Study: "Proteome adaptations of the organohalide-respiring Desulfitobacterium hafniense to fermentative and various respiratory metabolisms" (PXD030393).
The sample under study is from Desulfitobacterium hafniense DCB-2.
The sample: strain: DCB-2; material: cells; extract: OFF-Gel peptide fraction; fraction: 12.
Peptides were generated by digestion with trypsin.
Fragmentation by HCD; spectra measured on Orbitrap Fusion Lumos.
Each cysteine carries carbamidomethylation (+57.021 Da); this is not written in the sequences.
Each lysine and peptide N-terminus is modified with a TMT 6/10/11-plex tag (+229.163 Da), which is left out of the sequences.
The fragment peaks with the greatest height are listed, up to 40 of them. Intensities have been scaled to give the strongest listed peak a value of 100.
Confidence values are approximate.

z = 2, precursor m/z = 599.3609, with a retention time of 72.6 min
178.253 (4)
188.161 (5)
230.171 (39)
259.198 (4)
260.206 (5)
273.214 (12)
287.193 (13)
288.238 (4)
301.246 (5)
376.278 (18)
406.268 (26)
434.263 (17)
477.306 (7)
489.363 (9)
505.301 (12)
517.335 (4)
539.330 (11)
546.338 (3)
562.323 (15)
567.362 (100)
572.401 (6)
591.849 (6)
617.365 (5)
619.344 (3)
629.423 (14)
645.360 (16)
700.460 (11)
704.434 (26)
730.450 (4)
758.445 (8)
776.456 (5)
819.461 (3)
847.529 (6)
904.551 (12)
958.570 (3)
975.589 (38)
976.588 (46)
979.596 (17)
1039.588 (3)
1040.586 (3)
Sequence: GFAGM(+15.99)IK
How sure: firm
Formula: C49[13C]8H94N10[15N]2O13S; Precursor error: +6.6 ppm; Share of listed intensity explained: 59%; Backbone bonds with an ion: 6 of 6; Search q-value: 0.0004; Organism: Desulfitobacterium hafniense; Neutral mass: 1196.707 Da; Residues the ladder does not order: none
Ion assignments:
178.253 (4) <unassigned>
188.161 (5) <unassigned>
230.171 (39) <intact tag>
259.198 (4) <a1+>
260.206 (5) <unassigned>
273.214 (12) <unassigned>
287.193 (13) <b1+>
288.238 (4) <unassigned>
301.246 (5) <unassigned>
376.278 (18) <y1+>
406.268 (26) <a2+>
434.263 (17) <b2+>
477.306 (7) <a3+>
489.363 (9) <y2+>
505.301 (12) <b3+>
517.335 (4) <unassigned>
539.330 (11) <unassigned>
546.338 (3) <unassigned>
562.323 (15) <b4+>
567.362 (100) <precursor-CH4SO++>
572.401 (6) <y3-CH4SO+>
591.849 (6) <unassigned>
617.365 (5) <unassigned>
619.344 (3) <unassigned>
629.423 (14) <y4-CH4SO+>
645.360 (16) <b5-CH4SO+>
700.460 (11) <y5-CH4SO+>
704.434 (26) <unassigned>
730.450 (4) <unassigned>
758.445 (8) <b6-CH4SO+>
776.456 (5) <unassigned>
819.461 (3) <unassigned>
847.529 (6) <y6-CH4SO+>
904.551 (12) <unassigned>
958.570 (3) <unassigned>
975.589 (38) <unassigned>
976.588 (46) <unassigned>
979.596 (17) <unassigned>
1039.588 (3) <unassigned>
1040.586 (3) <unassigned>